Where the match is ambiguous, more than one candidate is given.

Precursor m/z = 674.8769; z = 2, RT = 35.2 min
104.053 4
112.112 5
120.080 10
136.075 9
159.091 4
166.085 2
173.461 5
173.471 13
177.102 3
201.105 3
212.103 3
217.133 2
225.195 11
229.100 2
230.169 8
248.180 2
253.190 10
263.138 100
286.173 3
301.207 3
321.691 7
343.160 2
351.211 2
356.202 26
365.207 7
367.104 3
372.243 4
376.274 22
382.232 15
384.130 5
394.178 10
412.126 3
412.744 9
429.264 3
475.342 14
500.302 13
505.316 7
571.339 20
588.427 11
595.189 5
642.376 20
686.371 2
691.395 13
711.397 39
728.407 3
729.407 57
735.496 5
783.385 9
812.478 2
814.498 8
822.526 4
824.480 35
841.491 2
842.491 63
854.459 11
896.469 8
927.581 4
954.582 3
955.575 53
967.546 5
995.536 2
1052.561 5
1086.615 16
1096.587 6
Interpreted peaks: y2 (263.138), b8 (842.491), b7 (729.407), b9 (955.575), b7-H2O (711.397), b8-H2O (824.480), b6 (642.376), b5 (571.339), b10 (1086.615), b4 (500.302), immonium F (120.080), y3 (394.178), whole tag (230.169), a8 (814.498), a9 (927.581), immonium M (104.053), b2 (372.243), b1 (301.207), b3 (429.264), int. MP-CO (201.105), y1 (166.085), int. MP (229.100)
ID: [TMT6plex]-AAGAAASLIMPF
Posterior probability: 0.99
Modifications: a TMT 6/10/11-plex tag on the N-terminus | Elemental formula: C59[13C]4H102N13[15N]O16S | Monoisotopic mass: 1347.7423 Da | Share of listed intensity explained: 62% | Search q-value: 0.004 | Protein: Putative proteasome protein (CTHT_0010260, G0S0J7) | Location: 178-189 | Organism: Chaetomium thermophilum | Termini: one end was not made by the enzyme | Residues the ladder does not order: none

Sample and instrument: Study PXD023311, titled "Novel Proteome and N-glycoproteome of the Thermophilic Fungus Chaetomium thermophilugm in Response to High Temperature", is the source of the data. The sample derives from Thermochaetoides thermophila. Conditions of this sample: strain: CGMCC 3.17990; material: mycelium; medium: CCM medium; time: 3 days growth; temperature: 30, 50 and 55 °C mixed in one TMT set; fraction: 4. The digest was prepared with trypsin. Note that the data were acquired on Q Exactive Plus with HCD fragmentation.